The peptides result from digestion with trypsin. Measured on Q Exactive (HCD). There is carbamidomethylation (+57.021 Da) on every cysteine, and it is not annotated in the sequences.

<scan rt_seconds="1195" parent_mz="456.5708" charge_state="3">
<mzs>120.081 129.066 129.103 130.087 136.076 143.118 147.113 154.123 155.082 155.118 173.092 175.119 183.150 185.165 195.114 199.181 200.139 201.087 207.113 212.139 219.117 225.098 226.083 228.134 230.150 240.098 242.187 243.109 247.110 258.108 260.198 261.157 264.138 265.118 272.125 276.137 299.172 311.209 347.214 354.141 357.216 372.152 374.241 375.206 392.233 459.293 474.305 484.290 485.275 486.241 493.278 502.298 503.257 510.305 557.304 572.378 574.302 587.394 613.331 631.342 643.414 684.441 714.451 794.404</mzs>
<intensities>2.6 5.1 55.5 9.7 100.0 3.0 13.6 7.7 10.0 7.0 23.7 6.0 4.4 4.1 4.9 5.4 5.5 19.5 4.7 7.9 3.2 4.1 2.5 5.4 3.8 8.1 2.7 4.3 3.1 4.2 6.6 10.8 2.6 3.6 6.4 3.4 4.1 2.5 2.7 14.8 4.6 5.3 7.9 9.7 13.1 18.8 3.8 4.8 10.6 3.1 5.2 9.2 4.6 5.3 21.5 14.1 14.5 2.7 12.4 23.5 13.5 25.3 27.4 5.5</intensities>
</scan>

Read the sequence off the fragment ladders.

Neutral mass 1366.691 Da (precursor m/z 456.5708, 3+).

y ladder, read from the C-terminal end, beginning with water plus a proton (19.018):
y1 147.113: +128.095 = K
y2 260.198: +113.085 = L/I
y3 374.241: +114.043 = N
y4 502.298: +128.057 = Q
y5 631.342: +129.044 = E
y6 794.404: +163.062 = Y
Gap between the last y ion and the whole peptide (MH+): 573.29 = an unassigned stretch

b fragments, read from the N-terminus, starting with one proton (1.007):
b2 276.137: +275.130 = possibly F + Q, or K + M(+15.99) (order not shown)
b3 375.206: +99.069 = V
b5 574.302: +199.096 = possibly A + Q (order not shown)

These singly charged ions give only part of the sequence: <275.130>V<199.096>YEQNLK. L = Leu or Ile.

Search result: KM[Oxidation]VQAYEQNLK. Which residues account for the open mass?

275.130: KM[Oxidation], 275.130 by calculation
199.096: QA, 199.096 by calculation
Total: 1366.691 Da calculated, 1366.691 Da from the precursor.

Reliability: confident, 99%
Marked peaks: 129.103 [y1-H2O]; 130.087 [y1-NH3]; 136.076 [immonium Y]; 147.113 [y1]; 212.139 [b2-CH4SO]; 242.187 [y2-H2O]; 260.198 [y2]; 276.137 [b2]; 299.172 [VQA internal]; 311.209 [b3-CH4SO]; 347.214 [a3]; 354.141 [EQN-H2O internal]; 357.216 [y3-NH3]; 372.152 [EQN internal]; 374.241 [y3]; 375.206 [b3]; 484.290 [y4-H2O]; 485.275 [y4-NH3]; 486.241 [b4-NH3]; 502.298 [y4]; 510.305 [b5-CH4SO]; 574.302 [b5]; 613.331 [y5-H2O]; 631.342 [y5]; 794.404 [y6]